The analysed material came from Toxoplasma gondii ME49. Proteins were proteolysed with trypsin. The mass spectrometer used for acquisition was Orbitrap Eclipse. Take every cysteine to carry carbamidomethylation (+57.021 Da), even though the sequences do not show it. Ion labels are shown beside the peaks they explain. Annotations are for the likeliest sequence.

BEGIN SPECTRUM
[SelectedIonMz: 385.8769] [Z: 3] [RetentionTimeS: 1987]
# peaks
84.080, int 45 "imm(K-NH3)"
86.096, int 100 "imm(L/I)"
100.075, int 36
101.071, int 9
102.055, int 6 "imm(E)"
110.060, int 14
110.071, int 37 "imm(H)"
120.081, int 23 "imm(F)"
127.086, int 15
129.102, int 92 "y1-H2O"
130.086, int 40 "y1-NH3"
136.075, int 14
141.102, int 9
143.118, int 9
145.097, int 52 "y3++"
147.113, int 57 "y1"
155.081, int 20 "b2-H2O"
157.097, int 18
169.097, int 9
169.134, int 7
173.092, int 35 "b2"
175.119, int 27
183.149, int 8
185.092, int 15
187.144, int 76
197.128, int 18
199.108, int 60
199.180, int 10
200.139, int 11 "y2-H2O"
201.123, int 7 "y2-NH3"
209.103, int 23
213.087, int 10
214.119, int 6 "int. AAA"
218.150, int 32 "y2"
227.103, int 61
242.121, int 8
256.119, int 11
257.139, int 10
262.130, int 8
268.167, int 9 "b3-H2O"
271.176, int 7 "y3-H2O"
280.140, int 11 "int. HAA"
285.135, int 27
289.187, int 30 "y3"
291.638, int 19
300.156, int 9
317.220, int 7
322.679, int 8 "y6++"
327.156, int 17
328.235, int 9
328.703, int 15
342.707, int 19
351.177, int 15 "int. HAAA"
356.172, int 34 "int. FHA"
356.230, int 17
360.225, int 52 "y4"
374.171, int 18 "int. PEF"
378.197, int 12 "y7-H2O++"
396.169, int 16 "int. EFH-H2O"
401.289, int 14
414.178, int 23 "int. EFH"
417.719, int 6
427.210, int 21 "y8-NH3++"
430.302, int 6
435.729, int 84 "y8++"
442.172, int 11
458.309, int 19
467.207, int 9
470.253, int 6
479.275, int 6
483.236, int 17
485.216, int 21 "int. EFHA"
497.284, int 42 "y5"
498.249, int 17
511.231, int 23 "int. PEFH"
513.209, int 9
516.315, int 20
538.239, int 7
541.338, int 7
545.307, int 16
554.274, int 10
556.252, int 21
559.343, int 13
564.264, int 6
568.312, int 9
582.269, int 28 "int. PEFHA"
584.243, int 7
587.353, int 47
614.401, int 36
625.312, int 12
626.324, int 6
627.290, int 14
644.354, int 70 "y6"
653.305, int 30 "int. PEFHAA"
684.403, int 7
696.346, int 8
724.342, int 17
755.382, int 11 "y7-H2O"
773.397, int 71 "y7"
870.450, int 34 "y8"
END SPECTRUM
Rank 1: ATLPEFHAAAK
Conf.: high
Mass error: +0.4 ppm; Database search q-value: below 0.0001; Organism: Toxoplasma gondii